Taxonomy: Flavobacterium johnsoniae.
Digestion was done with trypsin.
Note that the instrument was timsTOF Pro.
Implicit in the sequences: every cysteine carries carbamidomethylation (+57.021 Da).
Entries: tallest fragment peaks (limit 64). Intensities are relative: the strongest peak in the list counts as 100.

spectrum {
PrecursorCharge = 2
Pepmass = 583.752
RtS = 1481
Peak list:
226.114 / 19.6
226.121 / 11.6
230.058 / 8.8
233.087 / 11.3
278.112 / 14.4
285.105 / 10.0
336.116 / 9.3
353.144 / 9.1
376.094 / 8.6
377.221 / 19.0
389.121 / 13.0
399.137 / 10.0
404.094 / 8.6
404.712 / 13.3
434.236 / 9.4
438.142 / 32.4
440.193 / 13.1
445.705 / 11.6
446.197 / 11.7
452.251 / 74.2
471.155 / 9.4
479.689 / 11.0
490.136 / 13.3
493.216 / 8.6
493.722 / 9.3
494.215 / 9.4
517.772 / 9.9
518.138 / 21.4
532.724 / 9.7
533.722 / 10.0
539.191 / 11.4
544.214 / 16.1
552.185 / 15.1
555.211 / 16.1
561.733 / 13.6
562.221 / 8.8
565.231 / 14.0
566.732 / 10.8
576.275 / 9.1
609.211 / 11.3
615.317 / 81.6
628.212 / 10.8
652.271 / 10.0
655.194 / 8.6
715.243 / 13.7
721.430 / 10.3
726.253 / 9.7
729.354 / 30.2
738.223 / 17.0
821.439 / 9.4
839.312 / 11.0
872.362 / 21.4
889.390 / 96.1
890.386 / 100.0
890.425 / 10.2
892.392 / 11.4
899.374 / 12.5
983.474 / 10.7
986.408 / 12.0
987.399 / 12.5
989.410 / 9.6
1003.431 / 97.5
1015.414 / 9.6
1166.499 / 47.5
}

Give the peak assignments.
452.251 y4; 615.317 y5; 729.354 y6; 889.390 y7; 1003.431 y8; 278.112 b2; 438.142 b3; 552.185 b4; 715.243 b5; 377.221 y3-H2O; 434.236 y4-H2O; 872.362 y7-NH3; 986.408 y8-NH3; 493.216 y8-H2O²⁺; 389.121 int. NCN; 493.722 y8-H2O²⁺ 13C; 890.386 y7 13C

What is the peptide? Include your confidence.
{"YNCNYGTFK": "almost certain, 99%"}

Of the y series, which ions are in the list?
y4, y5, y6, y7 and y8.

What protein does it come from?
Adhesin domain-containing protein (SAMN05444388_115105, A0A1M5V2C2), residues 222 to 230.